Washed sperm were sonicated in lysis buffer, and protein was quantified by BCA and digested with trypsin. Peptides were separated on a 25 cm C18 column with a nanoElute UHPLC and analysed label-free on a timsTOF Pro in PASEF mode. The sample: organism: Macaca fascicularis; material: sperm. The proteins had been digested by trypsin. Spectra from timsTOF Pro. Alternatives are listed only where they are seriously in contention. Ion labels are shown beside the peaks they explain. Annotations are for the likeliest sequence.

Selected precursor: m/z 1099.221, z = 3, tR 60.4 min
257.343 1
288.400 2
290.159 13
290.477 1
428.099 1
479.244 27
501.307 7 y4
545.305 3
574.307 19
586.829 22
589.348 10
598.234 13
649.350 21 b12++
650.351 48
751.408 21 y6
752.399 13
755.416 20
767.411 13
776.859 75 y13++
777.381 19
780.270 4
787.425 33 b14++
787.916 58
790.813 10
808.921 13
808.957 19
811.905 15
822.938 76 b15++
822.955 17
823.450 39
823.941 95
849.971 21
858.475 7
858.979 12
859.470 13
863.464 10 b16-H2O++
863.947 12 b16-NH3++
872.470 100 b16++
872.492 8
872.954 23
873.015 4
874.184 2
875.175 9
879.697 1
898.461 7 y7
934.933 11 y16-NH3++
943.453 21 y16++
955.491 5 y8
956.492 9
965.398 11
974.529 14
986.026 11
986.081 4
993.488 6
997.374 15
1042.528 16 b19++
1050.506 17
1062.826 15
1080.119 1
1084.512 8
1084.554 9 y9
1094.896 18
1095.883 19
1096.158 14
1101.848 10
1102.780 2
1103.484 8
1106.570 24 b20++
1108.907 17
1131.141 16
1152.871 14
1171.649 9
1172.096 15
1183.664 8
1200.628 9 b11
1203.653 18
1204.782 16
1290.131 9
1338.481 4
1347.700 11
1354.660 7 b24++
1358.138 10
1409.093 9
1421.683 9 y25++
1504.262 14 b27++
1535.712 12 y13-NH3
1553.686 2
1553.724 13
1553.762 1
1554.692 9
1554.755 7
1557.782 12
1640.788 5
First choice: VQLLQHPAQGQPLYAVPENQEGFYSVLNR
Chance of being right: 0.99
Mods: none | Calculated mass: 3294.6786 Da | Intensity explained: 34% | Cleavages seen: 15 of 28 | Precursor neutral mass: 3294.641 Da | Order not fixed by the main ion series: V1-L4, Q5-Q11, P17-N19, V26-L27, N28-R29